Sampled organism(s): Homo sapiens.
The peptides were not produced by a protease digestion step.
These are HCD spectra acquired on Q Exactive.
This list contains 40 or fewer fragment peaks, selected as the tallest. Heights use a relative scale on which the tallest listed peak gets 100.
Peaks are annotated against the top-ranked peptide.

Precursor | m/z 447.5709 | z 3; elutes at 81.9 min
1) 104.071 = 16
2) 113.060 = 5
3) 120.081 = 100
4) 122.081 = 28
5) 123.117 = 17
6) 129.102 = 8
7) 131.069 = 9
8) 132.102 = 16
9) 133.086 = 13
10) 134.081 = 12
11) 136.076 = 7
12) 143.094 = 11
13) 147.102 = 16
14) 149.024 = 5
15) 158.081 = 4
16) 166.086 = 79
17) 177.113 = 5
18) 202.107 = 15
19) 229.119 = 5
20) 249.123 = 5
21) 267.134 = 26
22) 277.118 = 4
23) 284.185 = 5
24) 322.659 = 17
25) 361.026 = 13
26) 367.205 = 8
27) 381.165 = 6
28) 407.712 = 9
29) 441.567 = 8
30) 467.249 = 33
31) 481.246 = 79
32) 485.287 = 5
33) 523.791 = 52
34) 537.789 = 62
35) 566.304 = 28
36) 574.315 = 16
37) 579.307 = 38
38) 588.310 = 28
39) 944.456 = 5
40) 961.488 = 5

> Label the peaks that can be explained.
166.086 -> y1+ +F, 267.134 -> y2+ +T, 322.659 -> b5++, 407.712 -> b7++ +LG, 961.488 -> b8+ +F, 481.246 -> b8++, 537.789 -> b9++ +I, 588.310 -> b10++ +T, 249.123 -> y2-H2O+, 944.456 -> b8-NH3+, 579.307 -> b10-H2O++, 441.567 -> precursor-H2O+++, 229.119 -> internal-DL, 120.081 -> F immonium

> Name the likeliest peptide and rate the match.
RERSDLGFITF (confidence 0.99)

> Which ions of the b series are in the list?
b5, b7, b8, b9 and b10.

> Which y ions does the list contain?
y1 and y2.

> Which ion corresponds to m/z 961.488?
Ion b8+ is the peak at m/z 961.488: the first 8 residues (RERSDLGF), charge 1+.